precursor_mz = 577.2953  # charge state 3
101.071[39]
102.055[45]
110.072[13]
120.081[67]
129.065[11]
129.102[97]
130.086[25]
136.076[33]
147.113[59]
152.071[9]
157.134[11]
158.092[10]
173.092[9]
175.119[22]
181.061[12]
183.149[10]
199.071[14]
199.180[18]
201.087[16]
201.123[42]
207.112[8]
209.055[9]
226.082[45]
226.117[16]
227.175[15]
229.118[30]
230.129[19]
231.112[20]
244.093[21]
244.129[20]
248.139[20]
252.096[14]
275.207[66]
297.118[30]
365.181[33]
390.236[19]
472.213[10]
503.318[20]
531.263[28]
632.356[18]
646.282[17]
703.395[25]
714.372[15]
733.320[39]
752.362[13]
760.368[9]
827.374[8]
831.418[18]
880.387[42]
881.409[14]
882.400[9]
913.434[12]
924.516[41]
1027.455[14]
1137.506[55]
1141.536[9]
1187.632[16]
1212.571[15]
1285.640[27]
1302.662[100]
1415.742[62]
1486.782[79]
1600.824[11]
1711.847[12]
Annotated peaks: 101.071 = immonium Q | 102.055 = a1 | 129.102 = y1-H2O | 130.086 = y1-NH3 | 147.113 = y1 | 173.092 = int(AE-CO) | 201.087 = int(AE) | 201.123 = int(ID-CO) | 226.082 = b2-H2O | 229.118 = int(ID) | 244.093 = b2 | 244.129 = int(DK) | 275.207 = y2 | 297.118 = b3-H2O | 390.236 = y3 | 472.213 = int(DRAE) | 503.318 = y4 | 632.356 = y5 | 703.395 = y6 | 752.362 = b7-H2O | 881.409 = b8-H2O | 882.400 = b8-NH3 | 1187.632 = y10 | 1285.640 = y11-NH3 | 1302.662 = y11 | 1415.742 = y12 | 1486.782 = y13 | 1600.824 = y14
Interpretation: ENAIDRAEQAEIDKK (confidence 99%)
PTMs: none; Error: -0.1 ppm; Share of listed intensity explained: 57%; Backbone bonds with an ion: 11 of 14; Taxon: Danio rerio

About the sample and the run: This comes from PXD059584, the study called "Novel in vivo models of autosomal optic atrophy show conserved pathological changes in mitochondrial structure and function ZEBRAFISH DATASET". Sampled organism(s): Danio rerio. Sample details: material: larval heads. The peptides come from proteins digested with trypsin. Source instrument: Q Exactive. Peaks come from MaxQuant's processed lists, in which most multiply charged fragments are given as 1+.